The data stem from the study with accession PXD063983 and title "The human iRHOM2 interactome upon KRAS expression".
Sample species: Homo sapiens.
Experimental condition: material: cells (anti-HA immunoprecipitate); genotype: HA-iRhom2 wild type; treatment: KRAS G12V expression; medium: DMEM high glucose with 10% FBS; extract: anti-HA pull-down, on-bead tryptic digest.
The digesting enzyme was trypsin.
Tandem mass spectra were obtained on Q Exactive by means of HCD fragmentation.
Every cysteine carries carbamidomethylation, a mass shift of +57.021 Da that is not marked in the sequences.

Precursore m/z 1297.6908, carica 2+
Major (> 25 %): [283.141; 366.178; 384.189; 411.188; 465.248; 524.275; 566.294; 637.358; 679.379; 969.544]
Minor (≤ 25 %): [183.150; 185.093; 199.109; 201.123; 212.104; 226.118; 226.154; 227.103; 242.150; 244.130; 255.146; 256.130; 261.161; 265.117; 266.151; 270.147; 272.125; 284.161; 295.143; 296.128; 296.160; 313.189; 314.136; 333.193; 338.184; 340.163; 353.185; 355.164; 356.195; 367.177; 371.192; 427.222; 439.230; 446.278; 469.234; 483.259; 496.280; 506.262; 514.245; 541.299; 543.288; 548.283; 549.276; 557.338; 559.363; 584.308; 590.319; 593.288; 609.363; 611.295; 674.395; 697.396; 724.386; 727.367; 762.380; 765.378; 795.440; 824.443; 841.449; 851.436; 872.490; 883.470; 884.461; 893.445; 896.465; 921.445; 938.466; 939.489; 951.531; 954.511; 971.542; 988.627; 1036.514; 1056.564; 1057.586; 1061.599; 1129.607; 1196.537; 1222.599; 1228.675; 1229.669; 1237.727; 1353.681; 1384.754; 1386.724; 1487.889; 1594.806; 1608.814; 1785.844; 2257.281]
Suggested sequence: (+26)-AGQTVTIWAANAGVTASPPTDLIWK
Confidence in the match: 0.90
Modified residues: an acetaldehyde adduct on the N-terminus; Error: +5.0 ppm; Share of listed intensity explained: 64%; Cleavages seen: 16 of 24; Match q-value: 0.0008; Organism: Homo sapiens; Stretches of unproven order: A1-Q3, A10-A12, G13-V14, T15-A16, P19-T20, W24-K25
Labelled peaks: {"566.29": "b6-H2O", "969.54": "y8", "366.18": "b4-H2O", "384.19": "b4", "679.38": "b7-H2O", "283.14": "b3", "465.25": "b5-H2O", "411.19": "PPTD internal", "637.36": "PPTDLI internal", "524.28": "PPTDL internal", "584.31": "b6", "1056.56": "y9", "954.51": "b9", "883.47": "b8", "483.26": "b5", "333.19": "y2", "559.36": "y4", "427.22": "PTDL internal", "697.40": "b7", "201.12": "TV internal", "356.20": "a4", "446.28": "y3", "185.09": "SP internal", "1384.75": "y13", "296.16": "PPT internal", "872.49": "y7", "1229.67": "y11 M+1", "314.14": "PTD internal", "199.11": "PT internal", "1228.68": "y11", "1608.81": "b17-NH3", "674.40": "y5", "256.13": "ASP internal", "951.53": "y8-H2O", "255.15": "a3", "353.19": "ASPP internal", "296.13": "PTD-H2O internal"}